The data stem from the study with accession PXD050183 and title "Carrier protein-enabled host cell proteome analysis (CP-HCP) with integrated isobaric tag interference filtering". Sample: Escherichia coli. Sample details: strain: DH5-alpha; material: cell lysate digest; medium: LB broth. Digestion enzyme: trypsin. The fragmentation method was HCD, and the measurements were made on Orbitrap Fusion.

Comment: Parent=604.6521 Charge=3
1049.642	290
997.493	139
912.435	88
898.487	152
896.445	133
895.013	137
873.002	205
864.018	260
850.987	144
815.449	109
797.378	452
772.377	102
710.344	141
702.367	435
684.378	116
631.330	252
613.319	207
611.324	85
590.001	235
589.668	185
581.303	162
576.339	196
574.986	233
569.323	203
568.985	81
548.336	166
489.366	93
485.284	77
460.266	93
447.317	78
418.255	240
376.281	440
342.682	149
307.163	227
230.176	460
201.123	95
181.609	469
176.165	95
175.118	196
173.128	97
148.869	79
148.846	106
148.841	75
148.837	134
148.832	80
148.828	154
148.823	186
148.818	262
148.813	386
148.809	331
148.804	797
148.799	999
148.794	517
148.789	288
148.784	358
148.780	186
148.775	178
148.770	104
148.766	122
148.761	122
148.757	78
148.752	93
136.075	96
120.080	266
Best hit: [+229.1629]-DAQSALTVSETTFGR
Match confidence: near certain, 99%
Could also be: none found
Elemental formula: C74[13C]4H127N20[15N]O28
Monoisotopic mass: 1810.9264 Da
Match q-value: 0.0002
Protein's organism: Escherichia coli
Precursor neutral mass: 1810.934 Da
Residues whose order the peaks leave open: D1-S4, T11-G14
Explained peaks: 120.08 = F immonium; 175.12 = y1; 581.30 = y5; 613.32 = b4-H2O; 631.33 = b4; 702.37 = b5; 710.34 = y6; 797.38 = y7; 815.45 = b6; 896.45 = y8; 898.49 = b7-H2O; 997.49 = y9